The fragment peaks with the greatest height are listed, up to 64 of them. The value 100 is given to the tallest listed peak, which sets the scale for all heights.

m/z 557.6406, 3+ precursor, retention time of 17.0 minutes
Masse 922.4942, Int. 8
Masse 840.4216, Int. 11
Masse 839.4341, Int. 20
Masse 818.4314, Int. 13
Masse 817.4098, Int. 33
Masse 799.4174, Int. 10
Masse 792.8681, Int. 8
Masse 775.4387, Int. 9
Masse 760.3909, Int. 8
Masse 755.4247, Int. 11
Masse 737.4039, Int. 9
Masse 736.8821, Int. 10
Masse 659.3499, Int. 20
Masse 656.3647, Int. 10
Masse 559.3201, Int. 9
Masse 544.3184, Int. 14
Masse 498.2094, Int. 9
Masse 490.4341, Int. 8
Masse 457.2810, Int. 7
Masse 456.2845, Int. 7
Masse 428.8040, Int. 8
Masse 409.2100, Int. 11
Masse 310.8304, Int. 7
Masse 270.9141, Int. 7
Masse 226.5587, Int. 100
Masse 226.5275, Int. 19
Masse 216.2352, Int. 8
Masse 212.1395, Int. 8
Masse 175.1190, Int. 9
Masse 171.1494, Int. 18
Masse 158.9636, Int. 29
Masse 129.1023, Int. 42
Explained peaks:
129.1023 → y1-H2O
817.4098 → y8
659.3499 → y6
171.1494 → a2
544.3184 → y5
409.2100 → y8 2+
755.4247 → b7
736.8821 → y14 2+
737.4039 → b7-H2O
760.3909 → y7
457.2810 → y4
456.2845 → b4
First choice: VVKEVEAVGTDSGRPK
Confidence in the match: 99%
Other contenders: none found
Modifications: none | Theoretical neutral mass: 1669.8999 Da | Share of listed intensity explained: 38% | Backbone bonds with an ion: 8 of 15 | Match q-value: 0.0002 | Residues whose order the peaks leave open: K3-E4, V5-A7, G13-K16

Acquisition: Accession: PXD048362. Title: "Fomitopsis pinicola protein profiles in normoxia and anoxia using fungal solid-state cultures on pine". Sampled organism(s): Fomitopsis pinicola. Digestion was done with trypsin. Measurements were performed with Orbitrap Exploris 480 as the instrument.